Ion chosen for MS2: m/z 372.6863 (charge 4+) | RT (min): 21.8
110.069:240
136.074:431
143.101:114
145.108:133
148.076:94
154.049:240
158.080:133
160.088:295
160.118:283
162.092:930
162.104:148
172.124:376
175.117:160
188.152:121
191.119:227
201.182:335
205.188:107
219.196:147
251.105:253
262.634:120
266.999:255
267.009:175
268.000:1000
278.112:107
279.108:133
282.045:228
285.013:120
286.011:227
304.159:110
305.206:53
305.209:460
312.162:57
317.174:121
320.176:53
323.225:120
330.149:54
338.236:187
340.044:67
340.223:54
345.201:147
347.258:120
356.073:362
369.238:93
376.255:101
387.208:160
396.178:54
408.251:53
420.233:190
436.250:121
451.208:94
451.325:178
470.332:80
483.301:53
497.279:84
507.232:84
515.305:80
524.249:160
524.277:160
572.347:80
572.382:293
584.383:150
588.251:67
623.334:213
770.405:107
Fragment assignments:
| m/z | ion |
|---|---|
| 175.117 | y1 |
| 304.159 | y2 |
| 588.251 | y4 |
| 420.233 | b1 |
| 110.069 | imm(H) |
| 136.074 | imm(Y) |
Best match: [iTRAQ8plex]-DYAFVHM[Oxidation]ER
Probability: 0.90
Mods: an iTRAQ 8-plex tag on the N-terminus and oxidation on M7
Formula: C59[13C]7H98N17[15N]O19S
Calculated mass: 1486.7182 Da
Backbone bonds with an ion: 4 of 8
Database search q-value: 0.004
Neutral mass: 1486.716 Da
Order not shown by the fragments: Y2-V5, H6-M7

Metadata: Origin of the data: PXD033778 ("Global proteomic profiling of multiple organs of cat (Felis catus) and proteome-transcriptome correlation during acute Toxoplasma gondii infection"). This sample is of Felis catus origin. Digested with trypsin. The experiment used TripleTOF 5600 as its mass spectrometer.